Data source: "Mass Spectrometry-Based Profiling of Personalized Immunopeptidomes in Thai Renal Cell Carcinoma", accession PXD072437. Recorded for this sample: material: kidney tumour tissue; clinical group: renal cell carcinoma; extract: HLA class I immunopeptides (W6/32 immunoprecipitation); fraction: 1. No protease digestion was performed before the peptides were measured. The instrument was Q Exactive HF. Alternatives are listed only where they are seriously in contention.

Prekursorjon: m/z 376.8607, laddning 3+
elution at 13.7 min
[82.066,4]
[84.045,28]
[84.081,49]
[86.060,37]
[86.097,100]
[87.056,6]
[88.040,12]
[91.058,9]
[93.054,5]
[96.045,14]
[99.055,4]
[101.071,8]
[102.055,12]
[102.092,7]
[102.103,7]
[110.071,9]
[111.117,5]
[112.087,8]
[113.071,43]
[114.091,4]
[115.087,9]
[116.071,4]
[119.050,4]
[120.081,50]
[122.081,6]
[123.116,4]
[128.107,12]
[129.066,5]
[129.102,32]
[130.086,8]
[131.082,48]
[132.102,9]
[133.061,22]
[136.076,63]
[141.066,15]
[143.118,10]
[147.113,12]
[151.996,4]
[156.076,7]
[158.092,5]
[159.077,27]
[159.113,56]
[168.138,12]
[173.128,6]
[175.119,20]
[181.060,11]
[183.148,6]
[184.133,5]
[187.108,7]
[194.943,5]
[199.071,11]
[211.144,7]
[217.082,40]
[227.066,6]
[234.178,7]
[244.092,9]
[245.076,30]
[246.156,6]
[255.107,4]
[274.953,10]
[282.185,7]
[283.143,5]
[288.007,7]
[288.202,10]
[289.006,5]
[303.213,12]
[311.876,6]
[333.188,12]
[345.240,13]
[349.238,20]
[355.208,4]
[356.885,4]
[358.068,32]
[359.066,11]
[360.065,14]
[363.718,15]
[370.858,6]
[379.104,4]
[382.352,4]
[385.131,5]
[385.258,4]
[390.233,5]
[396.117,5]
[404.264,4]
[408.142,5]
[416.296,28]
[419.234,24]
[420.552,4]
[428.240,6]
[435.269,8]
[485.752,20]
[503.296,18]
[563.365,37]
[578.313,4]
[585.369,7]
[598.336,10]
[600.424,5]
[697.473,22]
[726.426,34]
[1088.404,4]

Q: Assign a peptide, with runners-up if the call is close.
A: GTDEYFIRK
Certainty: firm, 99%

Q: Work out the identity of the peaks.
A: {"84.05": "immonium E-H2O", "84.08": "immonium K-NH3", "86.10": "immonium L/I", "88.04": "immonium D", "102.06": "immonium E", "112.09": "immonium R-NH3", "120.08": "immonium F", "129.10": "y1-H2O", "130.09": "y1-NH3", "131.08": "a2", "136.08": "immonium Y", "141.07": "b2-H2O", "147.11": "y1", "159.08": "b2", "282.19": "y4²⁺", "303.21": "y2", "355.21": "y5-NH3²⁺", "363.72": "y5²⁺", "370.86": "p-H2O³⁺", "385.13": "b4-H2O", "408.14": "int(DEY)", "416.30": "y3", "419.23": "y6-H2O²⁺", "428.24": "y6²⁺", "485.75": "y7²⁺", "563.37": "y4", "726.43": "y5"}

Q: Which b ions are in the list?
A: b2.

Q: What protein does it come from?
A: Acetylcholine receptor subunit beta (CHRNB1, P11230), residues 386 to 394.

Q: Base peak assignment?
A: m/z 86.097 = immonium L/I; the immonium ion of leucine or isoleucine.

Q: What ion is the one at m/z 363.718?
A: The peak at m/z 363.718 is y5²⁺: the last 5 residues (YFIRK), charge 2+.